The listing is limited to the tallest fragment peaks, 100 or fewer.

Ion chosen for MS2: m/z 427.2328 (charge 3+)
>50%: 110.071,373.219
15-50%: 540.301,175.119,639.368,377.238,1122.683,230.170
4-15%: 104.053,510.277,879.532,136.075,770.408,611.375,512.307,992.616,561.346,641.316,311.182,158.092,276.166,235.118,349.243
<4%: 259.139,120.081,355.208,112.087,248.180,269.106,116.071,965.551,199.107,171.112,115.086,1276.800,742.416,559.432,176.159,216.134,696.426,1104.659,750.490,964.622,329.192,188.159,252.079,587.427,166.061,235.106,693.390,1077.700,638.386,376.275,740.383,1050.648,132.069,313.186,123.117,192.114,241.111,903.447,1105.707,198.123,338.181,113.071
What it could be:
1) [TMT6plex]-FYVMHPTR, 99%
Modified residues: a TMT 6/10/11-plex tag on the N-terminus | Elemental formula: C57[13C]4H91N14[15N]O13S | Mass error: +1.5 ppm | Intensity explained: 80% | Cleavages seen: 7 of 7 | Protein's organism: Nematostella vectensis | Neutral mass: 1278.677 Da
Peaks accounted for: 104.053 [immonium M]; 110.071 [immonium H]; 112.087 [immonium R-NH3]; 120.081 [immonium F]; 136.075 [immonium Y]; 158.092 [y1-NH3]; 171.112 [int(PT-CO)]; 175.119 [y1]; 199.107 [int(PT)]; 230.170 [intact tag]; 235.118 [int(HP)]; 241.111 [int(MH-CO)]; 259.139 [y2-NH3]; 269.106 [int(MH)]; 276.166 [y2]; 349.243 [a1]; 355.208 [y3-H2O]; 373.219 [y3]; 377.238 [b1]; 510.277 [y4]; 512.307 [a2]; 540.301 [b2]; 611.375 [a3]; 639.368 [b3]; 641.316 [y5]; 740.383 [y6]; 742.416 [a4]; 770.408 [b4]; 903.447 [y7]

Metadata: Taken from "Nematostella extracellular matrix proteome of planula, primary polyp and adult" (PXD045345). Organism: Nematostella vectensis. Sample details: material: decellularized mesoglea (extracellular matrix). The protein sample was treated with trypsin for digestion. The peptides were measured on Q Exactive.